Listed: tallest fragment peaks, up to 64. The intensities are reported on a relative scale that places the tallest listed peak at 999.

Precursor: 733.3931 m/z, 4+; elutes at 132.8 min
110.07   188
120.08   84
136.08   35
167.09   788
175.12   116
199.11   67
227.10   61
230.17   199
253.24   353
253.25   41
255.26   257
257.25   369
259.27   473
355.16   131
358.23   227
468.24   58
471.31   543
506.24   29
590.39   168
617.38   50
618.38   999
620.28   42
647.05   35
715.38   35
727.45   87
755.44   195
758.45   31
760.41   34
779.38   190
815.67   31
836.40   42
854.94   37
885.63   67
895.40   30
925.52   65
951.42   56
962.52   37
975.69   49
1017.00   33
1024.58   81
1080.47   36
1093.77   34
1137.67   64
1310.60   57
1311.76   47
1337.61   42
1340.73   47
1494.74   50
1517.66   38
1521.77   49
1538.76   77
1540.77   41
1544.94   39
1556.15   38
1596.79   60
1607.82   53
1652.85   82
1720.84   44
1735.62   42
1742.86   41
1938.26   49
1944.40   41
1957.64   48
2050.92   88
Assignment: (+229.16)-QLFHPEQLITGK(+229.16)ED(+57.02)AANNYAR [60%] / (+229.16)-QLFHPEQLITGK(+229.16)E(+57.02)DAANNYAR [15%]
Positional isomers that this scan does not fully resolve.
Interpreted peaks (first sequence):
110.07   188 [immonium H]
120.08   84 [immonium F]
136.08   35 [immonium Y]
167.09   788 [n/a]
175.12   116 [y1]
199.11   67 [n/a]
227.10   61 [n/a]
230.17   199 [whole tag]
253.24   353 [n/a]
253.25   41 [n/a]
255.26   257 [n/a]
257.25   369 [n/a]
259.27   473 [n/a]
355.16   131 [internal-PEQ]
358.23   227 [b1]
468.24   58 [internal-PEQL]
471.31   543 [b2]
506.24   29 [y4-NH3]
590.39   168 [a3]
617.38   50 [n/a]
618.38   999 [b3]
620.28   42 [y5-NH3]
647.05   35 [n/a]
715.38   35 [n/a]
727.45   87 [a4]
755.44   195 [b4]
758.45   31 [n/a]
760.41   34 [n/a]
779.38   190 [y7]
815.67   31 [n/a]
836.40   42 [n/a]
854.94   37 [y13²⁺]
885.63   67 [n/a]
895.40   30 [n/a]
925.52   65 [n/a]
951.42   56 [y8]
962.52   37 [n/a]
975.69   49 [n/a]
1017.00   33 [n/a]
1024.58   81 [n/a]
1080.47   36 [y9]
1093.77   34 [n/a]
1137.67   64 [n/a]
1310.60   57 [n/a]
1311.76   47 [n/a]
1337.61   42 [n/a]
1340.73   47 [n/a]
1494.74   50 [y11]
1517.66   38 [n/a]
1521.77   49 [n/a]
1538.76   77 [n/a]
1540.77   41 [n/a]
1544.94   39 [n/a]
1556.15   38 [n/a]
1596.79   60 [n/a]
1607.82   53 [n/a]
1652.85   82 [n/a]
1720.84   44 [n/a]
1735.62   42 [n/a]
1742.86   41 [n/a]
1938.26   49 [n/a]
1944.40   41 [n/a]
1957.64   48 [n/a]
2050.92   88 [n/a]

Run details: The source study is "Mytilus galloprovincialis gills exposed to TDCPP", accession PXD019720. Species of origin: Mytilus galloprovincialis. Conditions of this sample: run type: fraction series; material: gills; mixed conditions: control, solvent control (acetone) and TDCPP 10 µg/L at 7 and 28 days; extract: high pH reversed-phase peptide fraction; fraction: fraction 6. Digestion was done with trypsin. The instrument was LTQ Orbitrap Elite.